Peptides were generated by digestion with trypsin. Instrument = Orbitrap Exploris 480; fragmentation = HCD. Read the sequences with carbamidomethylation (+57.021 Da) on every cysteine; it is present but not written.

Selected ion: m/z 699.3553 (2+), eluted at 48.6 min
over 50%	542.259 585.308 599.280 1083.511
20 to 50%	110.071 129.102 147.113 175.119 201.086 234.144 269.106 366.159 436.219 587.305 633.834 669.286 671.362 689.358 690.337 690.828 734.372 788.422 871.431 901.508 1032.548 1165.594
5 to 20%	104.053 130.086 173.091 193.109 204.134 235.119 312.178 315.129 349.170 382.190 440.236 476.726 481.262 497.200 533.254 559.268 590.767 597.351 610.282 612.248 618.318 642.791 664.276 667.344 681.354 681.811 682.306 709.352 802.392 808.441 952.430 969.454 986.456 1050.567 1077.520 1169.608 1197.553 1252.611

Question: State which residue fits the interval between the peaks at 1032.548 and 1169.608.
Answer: The gap equals 137.060 and corresponds to histidine (H), which has a residue mass of 137.059.

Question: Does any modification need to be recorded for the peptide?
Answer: The answer is no.

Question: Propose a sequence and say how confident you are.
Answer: {"MPHMLVAGATGQGK": 0.99}

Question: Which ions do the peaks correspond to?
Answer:
ion	m/z
y1	147.11
y2	204.13
y7	618.32
y8	689.36
y9	788.42
y10	901.51
y11	1032.55
y12	1169.61
y12++	585.31
y13++	633.83
b3	366.16
b4	497.20
b5	610.28
b6	709.35
y1-H2O	129.10
y1-NH3	130.09
a6	681.35
internal-HML	382.19
internal-HMLV	481.26
imm. M	104.05
imm. H	110.07

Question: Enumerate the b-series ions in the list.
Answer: b3, b4, b5 and b6.

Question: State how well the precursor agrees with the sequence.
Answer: From the calculated m/z, 699.3550, an error of +0.4 ppm follows.

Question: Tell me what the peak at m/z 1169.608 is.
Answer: m/z 1169.608 is y12: the last 12 residues (HMLVAGATGQGK), charge 1+.